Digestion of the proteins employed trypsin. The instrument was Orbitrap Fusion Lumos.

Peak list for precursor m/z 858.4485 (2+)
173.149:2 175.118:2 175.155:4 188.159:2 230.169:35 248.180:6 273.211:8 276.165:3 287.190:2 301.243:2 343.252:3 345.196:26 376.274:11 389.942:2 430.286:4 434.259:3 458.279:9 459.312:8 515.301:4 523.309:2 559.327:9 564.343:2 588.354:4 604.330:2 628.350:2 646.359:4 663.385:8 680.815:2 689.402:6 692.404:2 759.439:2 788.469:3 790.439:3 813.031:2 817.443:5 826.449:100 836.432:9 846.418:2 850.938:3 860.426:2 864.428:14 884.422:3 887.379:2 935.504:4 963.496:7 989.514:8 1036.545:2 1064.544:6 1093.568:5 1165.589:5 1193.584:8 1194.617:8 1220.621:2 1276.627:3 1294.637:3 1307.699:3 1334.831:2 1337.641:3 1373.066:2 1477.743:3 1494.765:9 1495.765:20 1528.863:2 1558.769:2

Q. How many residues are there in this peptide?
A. 10 residues.

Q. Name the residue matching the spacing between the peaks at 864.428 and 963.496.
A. Delta = 99.068; match: valine (V) (residue mass 99.068).

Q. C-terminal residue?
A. That is lysine (K).

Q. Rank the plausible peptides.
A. [TMT6plex]-DLTSW[Dioxidation]VTEM[Oxidation]K[TMT6plex]
Estimated probability: 0.90

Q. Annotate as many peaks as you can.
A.
230.169  intact tag
345.196  b_1
376.274  y_1
430.286  a_2
458.279  b_2
459.312  y_2-CH4SO
523.309  y_2
559.327  b_3
588.354  y_3-CH4SO
628.350  b_4-H2O
646.359  b_4
689.402  y_4-CH4SO
788.469  y_5-CH4SO
826.449  precursor-CH4SO++
836.432  a_5
846.418  b_5-H2O
864.428  b_5
935.504  a_6
963.496  b_6
1036.545  a_7
1064.544  b_7
1093.568  y_7-CH4SO
1165.589  a_8
1193.584  b_8
1194.617  y_8-CH4SO
1276.627  b_9-CH4SO
1307.699  y_9-CH4SO

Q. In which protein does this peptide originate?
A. Spectrin alpha chain, non-erythrocytic 1 (Sptan1, P16546), residues 372 to 381.

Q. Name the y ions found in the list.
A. y1 and y2.

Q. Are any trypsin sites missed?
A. No missed cleavages.